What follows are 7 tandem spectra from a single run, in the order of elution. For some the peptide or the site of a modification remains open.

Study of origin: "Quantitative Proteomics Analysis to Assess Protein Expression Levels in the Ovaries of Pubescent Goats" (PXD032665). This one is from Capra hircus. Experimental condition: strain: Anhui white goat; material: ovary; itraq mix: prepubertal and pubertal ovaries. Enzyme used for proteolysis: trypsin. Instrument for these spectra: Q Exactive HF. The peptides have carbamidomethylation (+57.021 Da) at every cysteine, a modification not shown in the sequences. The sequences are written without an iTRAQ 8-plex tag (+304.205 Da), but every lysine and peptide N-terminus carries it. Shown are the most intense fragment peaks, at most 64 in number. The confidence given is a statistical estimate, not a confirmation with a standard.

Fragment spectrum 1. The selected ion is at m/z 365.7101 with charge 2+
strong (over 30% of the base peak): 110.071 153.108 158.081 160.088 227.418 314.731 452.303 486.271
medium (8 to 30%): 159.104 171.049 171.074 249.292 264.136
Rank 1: unknown

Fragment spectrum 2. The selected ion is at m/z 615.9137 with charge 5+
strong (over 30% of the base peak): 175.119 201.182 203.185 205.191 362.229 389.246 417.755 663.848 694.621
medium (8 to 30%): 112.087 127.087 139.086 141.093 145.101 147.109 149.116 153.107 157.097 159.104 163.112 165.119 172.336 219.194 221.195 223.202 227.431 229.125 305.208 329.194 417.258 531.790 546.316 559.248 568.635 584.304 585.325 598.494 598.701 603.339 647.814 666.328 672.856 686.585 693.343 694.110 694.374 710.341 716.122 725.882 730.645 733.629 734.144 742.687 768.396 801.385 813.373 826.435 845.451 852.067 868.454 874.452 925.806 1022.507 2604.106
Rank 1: not identified

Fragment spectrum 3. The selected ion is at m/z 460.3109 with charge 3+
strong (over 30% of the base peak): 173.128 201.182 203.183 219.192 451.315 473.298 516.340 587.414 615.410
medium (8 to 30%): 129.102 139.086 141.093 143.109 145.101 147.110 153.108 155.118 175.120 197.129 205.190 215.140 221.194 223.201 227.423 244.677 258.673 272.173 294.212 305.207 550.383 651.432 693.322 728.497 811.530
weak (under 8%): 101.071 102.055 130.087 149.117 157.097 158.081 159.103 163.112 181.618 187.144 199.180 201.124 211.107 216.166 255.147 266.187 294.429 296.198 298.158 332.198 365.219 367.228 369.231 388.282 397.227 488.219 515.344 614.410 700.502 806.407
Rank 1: no confident match

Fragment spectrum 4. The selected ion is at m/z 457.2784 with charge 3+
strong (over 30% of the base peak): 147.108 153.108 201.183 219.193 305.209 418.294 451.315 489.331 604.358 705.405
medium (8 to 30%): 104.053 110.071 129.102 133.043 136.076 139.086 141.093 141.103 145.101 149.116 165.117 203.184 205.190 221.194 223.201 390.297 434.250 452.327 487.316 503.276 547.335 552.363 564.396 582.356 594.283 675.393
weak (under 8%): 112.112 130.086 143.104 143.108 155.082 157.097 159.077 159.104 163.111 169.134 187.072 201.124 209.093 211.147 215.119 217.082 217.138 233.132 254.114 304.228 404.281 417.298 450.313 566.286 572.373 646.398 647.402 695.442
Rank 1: unknown

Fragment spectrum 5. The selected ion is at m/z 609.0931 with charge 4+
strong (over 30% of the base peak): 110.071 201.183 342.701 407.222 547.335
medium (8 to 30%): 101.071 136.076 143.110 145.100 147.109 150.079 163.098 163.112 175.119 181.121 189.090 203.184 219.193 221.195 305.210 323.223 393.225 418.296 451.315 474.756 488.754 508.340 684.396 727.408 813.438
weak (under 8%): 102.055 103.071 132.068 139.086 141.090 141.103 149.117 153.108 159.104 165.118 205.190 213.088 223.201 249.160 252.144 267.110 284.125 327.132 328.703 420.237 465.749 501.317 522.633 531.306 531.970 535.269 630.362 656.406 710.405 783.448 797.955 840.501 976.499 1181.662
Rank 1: DDKERPPFIPEGVVAR
Match probability: 85%
Lower-ranked matches: something else [15%]
Elemental formula: C95[13C]14H177N29[15N]2O31
Precursor error: -8.4 ppm
Ions assigned: 102.055 E immonium, 175.119 y1, 420.237 b1, 501.317 y5, 531.970 b8+++, 535.269 b2, 630.362 y6, 727.408 y7, 840.501 y8, 1181.662 y11

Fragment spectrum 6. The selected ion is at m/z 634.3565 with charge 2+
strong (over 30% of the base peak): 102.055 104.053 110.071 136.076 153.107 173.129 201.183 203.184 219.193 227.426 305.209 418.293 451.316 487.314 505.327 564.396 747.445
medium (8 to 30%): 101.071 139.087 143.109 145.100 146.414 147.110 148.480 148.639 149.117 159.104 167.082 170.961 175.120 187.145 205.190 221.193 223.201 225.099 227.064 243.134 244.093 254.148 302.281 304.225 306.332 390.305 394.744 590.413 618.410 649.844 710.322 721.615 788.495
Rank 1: unassigned

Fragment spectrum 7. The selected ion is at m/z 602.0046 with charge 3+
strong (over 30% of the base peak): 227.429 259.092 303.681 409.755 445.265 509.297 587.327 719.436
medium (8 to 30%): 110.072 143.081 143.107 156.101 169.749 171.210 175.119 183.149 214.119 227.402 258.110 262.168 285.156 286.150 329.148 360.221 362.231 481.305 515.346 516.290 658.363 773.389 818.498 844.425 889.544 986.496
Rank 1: no peptide assigned